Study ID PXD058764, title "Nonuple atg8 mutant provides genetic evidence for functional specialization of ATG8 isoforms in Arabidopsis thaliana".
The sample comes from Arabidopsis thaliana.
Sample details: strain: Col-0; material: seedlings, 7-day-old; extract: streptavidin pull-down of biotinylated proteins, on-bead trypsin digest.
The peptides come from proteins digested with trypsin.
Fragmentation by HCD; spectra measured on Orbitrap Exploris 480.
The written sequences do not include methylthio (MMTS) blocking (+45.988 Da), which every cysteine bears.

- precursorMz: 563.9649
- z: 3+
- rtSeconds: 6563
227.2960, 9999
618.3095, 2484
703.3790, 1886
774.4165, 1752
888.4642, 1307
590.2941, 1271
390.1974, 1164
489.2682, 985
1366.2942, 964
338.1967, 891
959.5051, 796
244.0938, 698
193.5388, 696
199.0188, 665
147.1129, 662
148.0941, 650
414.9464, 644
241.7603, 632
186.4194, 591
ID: (-17.03)-QILHDIANALEVNEK [0.99]
Modifications: cyclisation to pyroglutamate on the N-terminus
Theoretical neutral mass: 1688.8733 Da
Explained intensity: 45%
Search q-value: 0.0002
Precursor neutral mass: 1688.873 Da
Stretches of unproven order: Q1-D5, N13-E14
Peak assignments:
* 147.1129 = y1
* 244.0938 = int. NE
* 390.1974 = y3
* 489.2682 = y4
* 590.2941 = b5
* 618.3095 = y5
* 703.3790 = b6
* 774.4165 = b7
* 888.4642 = b8
* 959.5051 = b9